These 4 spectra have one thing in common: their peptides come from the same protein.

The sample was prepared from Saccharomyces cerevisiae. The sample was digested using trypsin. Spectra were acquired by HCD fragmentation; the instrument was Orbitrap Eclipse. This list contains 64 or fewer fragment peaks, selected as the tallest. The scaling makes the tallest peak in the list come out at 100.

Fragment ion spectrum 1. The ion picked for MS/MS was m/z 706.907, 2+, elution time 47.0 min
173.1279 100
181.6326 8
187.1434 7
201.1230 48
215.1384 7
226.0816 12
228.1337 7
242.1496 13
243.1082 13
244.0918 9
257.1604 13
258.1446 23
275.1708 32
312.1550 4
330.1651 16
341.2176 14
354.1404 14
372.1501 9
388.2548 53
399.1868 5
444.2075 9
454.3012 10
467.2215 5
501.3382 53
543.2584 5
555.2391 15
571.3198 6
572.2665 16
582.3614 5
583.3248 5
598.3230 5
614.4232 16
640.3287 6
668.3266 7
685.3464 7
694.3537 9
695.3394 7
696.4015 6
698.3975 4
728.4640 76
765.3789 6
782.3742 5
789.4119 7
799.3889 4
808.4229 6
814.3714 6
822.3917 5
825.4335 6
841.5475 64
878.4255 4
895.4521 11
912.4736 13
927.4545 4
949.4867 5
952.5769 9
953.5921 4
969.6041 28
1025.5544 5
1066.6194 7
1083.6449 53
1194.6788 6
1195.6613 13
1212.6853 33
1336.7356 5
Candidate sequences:
  SLENQINIIIQK, probability 0.99
Annotated peaks: 173.1279 (a2), 201.1230 (b2), 226.0816 (int. EN-H2O), 228.1337 (int. IN), 242.1496 (int. QI), 243.1082 (int. NQ), 244.0918 (int. EN), 257.1604 (y2-H2O), 258.1446 (y2-NH3), 275.1708 (y2), 312.1550 (b3-H2O), 330.1651 (b3), 341.2176 (int. INI), 354.1404 (int. ENQ-H2O), 372.1501 (int. ENQ), 388.2548 (y3), 444.2075 (b4), 454.3012 (int. INII), 501.3382 (y4), 555.2391 (b5-NH3), 572.2665 (b5), 614.4232 (y5), 668.3266 (b6-NH3), 685.3464 (b6), 698.3975 (precursor-NH3^2), 728.4640 (y6), 782.3742 (b7-NH3), 799.3889 (b7), 841.5475 (y7), 895.4521 (b8-NH3), 912.4736 (b8), 952.5769 (y8-NH3), 969.6041 (y8), 1025.5544 (b9), 1066.6194 (y9-NH3), 1083.6449 (y9), 1194.6788 (y10-H2O), 1195.6613 (y10-NH3), 1212.6853 (y10)

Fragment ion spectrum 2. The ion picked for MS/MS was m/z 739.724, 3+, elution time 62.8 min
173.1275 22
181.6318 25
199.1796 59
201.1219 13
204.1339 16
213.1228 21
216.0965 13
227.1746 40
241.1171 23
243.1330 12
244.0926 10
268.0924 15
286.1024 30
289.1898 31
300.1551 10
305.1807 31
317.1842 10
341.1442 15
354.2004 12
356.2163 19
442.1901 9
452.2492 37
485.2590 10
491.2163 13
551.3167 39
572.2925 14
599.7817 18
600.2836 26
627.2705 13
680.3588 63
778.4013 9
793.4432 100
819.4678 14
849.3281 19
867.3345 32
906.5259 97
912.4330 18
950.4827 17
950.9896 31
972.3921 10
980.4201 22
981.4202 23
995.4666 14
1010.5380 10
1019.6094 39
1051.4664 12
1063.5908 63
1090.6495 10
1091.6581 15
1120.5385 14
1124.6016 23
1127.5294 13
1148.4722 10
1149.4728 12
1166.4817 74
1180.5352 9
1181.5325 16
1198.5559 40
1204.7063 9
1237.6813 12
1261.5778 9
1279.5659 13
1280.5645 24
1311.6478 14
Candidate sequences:
  LLEESPNETNALLIEVFTGK, probability 0.99
Annotated peaks: 199.1796 (a2), 204.1339 (y2), 216.0965 (int. TN), 227.1746 (b2), 243.1330 (int. LE), 244.0926 (int. NE), 305.1807 (y3), 341.1442 (int. PNE), 356.2163 (b3), 442.1901 (int. PNET), 452.2492 (y4), 485.2590 (b4), 551.3167 (y5), 572.2925 (b5), 627.2705 (int. PNETNA), 680.3588 (y6), 793.4432 (y7), 906.5259 (y8), 912.4330 (b8), 995.4666 (b9-H2O), 1019.6094 (y9), 1090.6495 (y10), 1180.5352 (b11-H2O), 1181.5325 (b11-NH3), 1198.5559 (b11), 1311.6478 (b12)

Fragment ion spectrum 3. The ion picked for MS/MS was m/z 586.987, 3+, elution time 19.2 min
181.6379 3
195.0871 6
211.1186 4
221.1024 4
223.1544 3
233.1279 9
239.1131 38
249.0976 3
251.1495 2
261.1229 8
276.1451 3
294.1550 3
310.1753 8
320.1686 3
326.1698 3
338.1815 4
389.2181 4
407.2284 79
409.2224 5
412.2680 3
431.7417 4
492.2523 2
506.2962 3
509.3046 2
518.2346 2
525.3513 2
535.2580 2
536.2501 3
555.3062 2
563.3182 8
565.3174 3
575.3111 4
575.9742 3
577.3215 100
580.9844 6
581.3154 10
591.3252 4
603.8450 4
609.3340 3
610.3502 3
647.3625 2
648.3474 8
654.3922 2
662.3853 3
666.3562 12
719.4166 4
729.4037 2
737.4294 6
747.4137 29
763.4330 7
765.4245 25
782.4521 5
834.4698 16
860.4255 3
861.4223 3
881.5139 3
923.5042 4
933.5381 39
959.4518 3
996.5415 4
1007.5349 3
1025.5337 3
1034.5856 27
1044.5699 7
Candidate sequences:
  QHSLSPLDVQEIHKK, probability 0.98
Annotated peaks: 249.0976 (b2-NH3), 412.2680 (y3), 525.3513 (y4), 535.2580 (b5-H2O), 536.2501 (b5-NH3), 580.9844 (precursor-H2O^3), 581.3154 (precursor-NH3^3), 603.8450 (y10^2), 647.3625 (y11^2), 654.3922 (y5), 747.4137 (y13^2), 765.4245 (y6-NH3), 782.4521 (y6), 860.4255 (b8-H2O), 861.4223 (b8-NH3), 881.5139 (y7), 996.5415 (y8)

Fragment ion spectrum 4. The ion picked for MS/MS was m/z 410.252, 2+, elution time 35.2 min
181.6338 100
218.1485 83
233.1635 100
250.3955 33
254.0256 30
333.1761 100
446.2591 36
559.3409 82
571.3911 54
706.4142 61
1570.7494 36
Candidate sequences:
  IFIIDAK, probability 0.99
Annotated peaks: 218.1485 (y2), 233.1635 (a2), 333.1761 (y3), 446.2591 (y4), 559.3409 (y5), 706.4142 (y6)

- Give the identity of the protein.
  E3 ubiquitin-protein ligase PEP5 (PEP5, P12868).

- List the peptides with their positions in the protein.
  IFIIDAK (301-307), SLENQINIIIQK (351-362), QHSLSPLDVQEIHKK (374-388), LLEESPNETNALLIEVFTGK (574-593).

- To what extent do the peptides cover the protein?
  Coverage = 54/1029 residues = 5%.